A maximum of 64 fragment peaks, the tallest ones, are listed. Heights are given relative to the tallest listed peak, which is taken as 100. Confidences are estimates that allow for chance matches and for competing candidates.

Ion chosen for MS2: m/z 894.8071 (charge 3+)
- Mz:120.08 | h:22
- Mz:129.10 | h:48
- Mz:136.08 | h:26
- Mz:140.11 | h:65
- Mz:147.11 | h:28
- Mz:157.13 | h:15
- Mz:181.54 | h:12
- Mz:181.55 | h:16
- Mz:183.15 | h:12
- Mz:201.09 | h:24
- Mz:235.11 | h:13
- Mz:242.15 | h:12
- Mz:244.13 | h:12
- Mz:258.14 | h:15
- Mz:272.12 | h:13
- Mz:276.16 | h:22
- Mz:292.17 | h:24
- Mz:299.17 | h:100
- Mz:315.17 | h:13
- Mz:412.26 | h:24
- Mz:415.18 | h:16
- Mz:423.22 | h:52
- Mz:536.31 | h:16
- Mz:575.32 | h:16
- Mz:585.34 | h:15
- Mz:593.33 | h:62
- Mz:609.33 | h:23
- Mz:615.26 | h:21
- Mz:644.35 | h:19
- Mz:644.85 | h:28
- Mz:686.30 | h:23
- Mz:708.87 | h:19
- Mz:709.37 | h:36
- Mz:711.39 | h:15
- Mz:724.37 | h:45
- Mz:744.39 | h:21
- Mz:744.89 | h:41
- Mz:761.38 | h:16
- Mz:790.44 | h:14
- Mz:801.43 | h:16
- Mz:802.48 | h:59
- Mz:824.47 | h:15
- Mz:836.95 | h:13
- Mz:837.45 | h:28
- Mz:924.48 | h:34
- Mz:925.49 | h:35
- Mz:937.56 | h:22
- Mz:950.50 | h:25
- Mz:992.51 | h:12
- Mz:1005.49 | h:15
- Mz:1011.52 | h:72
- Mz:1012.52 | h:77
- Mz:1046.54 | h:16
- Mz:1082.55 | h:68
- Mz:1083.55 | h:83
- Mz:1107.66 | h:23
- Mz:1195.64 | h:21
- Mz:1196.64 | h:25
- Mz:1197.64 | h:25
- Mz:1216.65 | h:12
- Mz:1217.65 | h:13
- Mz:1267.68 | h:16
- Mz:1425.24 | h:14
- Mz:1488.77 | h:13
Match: GGK[+56.0262]IYKVPSTEAEALASSLMGLFEK
Estimated probability: 85%
Modified residues: propionylation on K3; Mass error: +0.3 ppm; Share of listed intensity explained: 69%; Cleavages seen: 18 of 24; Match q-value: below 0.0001; Source protein: Rab GDP dissociation inhibitor beta (GDI2, P50395); Measured neutral mass: 2681.399 Da
Peak annotations: Imm-F (120.08), y1-H2O (129.10), Imm-Y (136.08), y1 (147.11), internal EA (201.09), internal GK[+56.0262] (242.15), y2-H2O (258.14), internal AEA (272.12), y2 (276.16), internal YK (292.17), b3 (299.17), b4 (412.26), internal PSTE (415.18), y3 (423.22), y4 (536.31), b5 (575.32), y5 (593.33), internal PSTEAE (615.26), b12 2+ (644.35), b12 2+ isotope (644.85), b13 2+ (708.87), y6 (724.37), b14 2+ (744.39), b7 (802.48), y7 (837.45), y8 (924.48), y8 isotope (925.49), y9 (1011.52), y9 isotope (1012.52), y10 (1082.55), y10 isotope (1083.55), y11 (1195.64), y11 isotope (1196.64), y11 2nd isotope (1197.64), b11 (1216.65), b11 isotope (1217.65)

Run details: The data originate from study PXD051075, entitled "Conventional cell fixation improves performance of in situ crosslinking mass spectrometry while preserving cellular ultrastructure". Species listed for the study: Escherichia coli and Homo sapiens. Protein cleavage by trypsin. Instrument = Orbitrap Eclipse; fragmentation = HCD.